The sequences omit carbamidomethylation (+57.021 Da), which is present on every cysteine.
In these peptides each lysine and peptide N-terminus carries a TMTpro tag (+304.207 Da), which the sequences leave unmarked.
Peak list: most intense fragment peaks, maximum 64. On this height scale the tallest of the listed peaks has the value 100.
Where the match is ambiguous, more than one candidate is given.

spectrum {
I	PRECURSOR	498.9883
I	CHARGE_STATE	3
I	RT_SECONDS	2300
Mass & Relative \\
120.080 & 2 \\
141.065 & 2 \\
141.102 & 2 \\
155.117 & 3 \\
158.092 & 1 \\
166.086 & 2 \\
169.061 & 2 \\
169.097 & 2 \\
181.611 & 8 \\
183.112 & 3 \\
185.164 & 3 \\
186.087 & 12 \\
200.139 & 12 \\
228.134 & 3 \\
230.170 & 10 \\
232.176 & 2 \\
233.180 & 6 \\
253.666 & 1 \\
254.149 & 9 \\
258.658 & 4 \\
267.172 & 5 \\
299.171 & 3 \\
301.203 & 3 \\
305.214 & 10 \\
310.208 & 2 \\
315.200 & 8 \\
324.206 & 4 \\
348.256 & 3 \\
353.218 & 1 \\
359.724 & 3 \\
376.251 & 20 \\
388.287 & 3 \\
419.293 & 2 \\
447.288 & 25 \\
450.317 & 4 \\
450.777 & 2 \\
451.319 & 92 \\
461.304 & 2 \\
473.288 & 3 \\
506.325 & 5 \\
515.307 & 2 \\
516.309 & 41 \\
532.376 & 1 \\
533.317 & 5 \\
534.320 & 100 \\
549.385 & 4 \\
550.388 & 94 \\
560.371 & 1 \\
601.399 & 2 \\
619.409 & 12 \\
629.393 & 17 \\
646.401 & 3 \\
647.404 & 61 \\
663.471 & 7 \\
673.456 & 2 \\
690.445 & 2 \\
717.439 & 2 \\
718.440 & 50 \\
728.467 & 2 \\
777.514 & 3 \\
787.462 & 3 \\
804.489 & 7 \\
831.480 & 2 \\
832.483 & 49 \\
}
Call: AASIANIVK (confidence 99%)
Modifications: only the fixed ones
Molecular formula: C55[13C]14H121N13[15N]4O18
Calculated mass: 1493.9427 Da
Mass error: +0.3 ppm
Intensity explained: 83%
Bonds covered: 8 of 8
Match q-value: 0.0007
Protein match: T-complex protein 1 subunit alpha (TCP1, P17987)
Taxon: Homo sapiens
Observed mass: 1493.943 Da
Cleavage: one end was not made by the enzyme
Fragment annotation: 158.092 = internal AN-CO | 186.087 = internal AN | 200.139 = internal NI-CO | 228.134 = internal NI | 299.171 = internal IAN | 305.214 = intact tag | 348.256 = a1 | 376.251 = b1 | 419.293 = a2 | 447.288 = b2 | 451.319 = y1 | 506.325 = a3 | 516.309 = b3-H2O | 532.376 = y2-H2O | 534.320 = b3 | 550.388 = y2 | 619.409 = a4 | 629.393 = b4-H2O | 647.404 = b4 | 663.471 = y3 | 690.445 = a5 | 718.440 = b5 | 777.514 = y4 | 804.489 = a6 | 832.483 = b6

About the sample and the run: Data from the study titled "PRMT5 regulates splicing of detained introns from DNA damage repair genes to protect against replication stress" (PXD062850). The biological material was derived from Homo sapiens. Experimental condition: material: Merkel cell carcinoma cells. Peptides were generated by digestion with trypsin. Instrument and fragmentation method: Orbitrap Eclipse, HCD.